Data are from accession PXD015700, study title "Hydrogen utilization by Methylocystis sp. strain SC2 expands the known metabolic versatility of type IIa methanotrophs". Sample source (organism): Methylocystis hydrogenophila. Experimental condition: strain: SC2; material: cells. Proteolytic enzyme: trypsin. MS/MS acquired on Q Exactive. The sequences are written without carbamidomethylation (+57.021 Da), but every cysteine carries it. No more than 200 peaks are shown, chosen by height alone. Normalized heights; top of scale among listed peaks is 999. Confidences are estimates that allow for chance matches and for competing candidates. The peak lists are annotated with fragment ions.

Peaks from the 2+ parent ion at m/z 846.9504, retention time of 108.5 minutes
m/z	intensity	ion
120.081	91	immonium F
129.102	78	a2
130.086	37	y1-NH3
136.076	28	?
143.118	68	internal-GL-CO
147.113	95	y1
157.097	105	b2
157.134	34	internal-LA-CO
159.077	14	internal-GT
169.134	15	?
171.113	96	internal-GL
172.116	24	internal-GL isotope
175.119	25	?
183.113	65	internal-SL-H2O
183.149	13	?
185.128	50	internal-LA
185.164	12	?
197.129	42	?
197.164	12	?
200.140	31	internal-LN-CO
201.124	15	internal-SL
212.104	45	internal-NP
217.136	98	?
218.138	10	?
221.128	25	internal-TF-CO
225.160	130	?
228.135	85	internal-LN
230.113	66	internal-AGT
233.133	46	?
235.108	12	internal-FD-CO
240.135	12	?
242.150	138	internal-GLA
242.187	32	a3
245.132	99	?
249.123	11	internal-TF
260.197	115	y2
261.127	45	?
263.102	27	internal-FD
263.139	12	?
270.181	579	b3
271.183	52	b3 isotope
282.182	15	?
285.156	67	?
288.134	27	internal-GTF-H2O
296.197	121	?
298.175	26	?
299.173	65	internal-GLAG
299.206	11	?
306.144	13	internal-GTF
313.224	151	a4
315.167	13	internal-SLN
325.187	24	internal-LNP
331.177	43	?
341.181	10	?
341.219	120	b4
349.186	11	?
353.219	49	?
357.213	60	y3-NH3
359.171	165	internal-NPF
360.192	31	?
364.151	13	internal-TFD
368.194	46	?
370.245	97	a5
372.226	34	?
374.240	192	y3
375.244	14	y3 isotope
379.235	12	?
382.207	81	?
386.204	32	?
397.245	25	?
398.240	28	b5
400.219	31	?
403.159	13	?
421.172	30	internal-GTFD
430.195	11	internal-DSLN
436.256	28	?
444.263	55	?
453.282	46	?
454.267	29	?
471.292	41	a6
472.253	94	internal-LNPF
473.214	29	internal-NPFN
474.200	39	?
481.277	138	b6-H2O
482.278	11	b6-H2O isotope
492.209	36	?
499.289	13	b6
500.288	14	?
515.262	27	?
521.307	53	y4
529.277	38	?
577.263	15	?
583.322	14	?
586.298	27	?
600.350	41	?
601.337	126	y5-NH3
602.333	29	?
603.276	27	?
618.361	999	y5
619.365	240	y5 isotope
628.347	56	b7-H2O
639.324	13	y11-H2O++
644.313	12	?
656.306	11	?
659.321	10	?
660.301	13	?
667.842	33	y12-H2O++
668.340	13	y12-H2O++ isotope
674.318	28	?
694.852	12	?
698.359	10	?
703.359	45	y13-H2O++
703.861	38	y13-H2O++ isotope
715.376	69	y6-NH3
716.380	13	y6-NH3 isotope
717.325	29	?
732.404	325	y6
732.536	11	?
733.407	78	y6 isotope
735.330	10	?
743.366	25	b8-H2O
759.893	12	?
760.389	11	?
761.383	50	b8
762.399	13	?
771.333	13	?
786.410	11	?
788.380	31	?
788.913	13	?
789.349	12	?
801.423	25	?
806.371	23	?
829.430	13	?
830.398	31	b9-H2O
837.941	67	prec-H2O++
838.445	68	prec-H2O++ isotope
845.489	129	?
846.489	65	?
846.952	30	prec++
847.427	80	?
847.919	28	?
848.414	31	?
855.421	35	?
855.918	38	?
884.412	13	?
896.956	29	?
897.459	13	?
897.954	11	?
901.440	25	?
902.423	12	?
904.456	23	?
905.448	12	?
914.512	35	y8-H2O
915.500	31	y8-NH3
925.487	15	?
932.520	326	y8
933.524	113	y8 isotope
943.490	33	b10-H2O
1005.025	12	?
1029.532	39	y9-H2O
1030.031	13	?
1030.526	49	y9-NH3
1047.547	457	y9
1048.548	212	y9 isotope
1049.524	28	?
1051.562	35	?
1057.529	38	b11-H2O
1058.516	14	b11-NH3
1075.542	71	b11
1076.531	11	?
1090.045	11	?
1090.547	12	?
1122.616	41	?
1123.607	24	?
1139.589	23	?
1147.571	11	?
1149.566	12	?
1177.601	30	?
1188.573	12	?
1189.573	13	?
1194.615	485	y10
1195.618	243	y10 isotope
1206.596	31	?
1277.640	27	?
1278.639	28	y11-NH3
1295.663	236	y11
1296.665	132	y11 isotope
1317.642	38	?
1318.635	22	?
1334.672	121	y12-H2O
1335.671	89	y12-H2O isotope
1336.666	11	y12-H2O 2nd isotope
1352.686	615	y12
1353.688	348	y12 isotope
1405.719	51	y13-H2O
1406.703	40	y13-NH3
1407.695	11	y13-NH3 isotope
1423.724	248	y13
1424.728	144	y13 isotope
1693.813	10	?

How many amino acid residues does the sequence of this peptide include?
The peptide is 16 residues long.

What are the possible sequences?
VGLAGTFDSLNPFNLK (confidence 99%)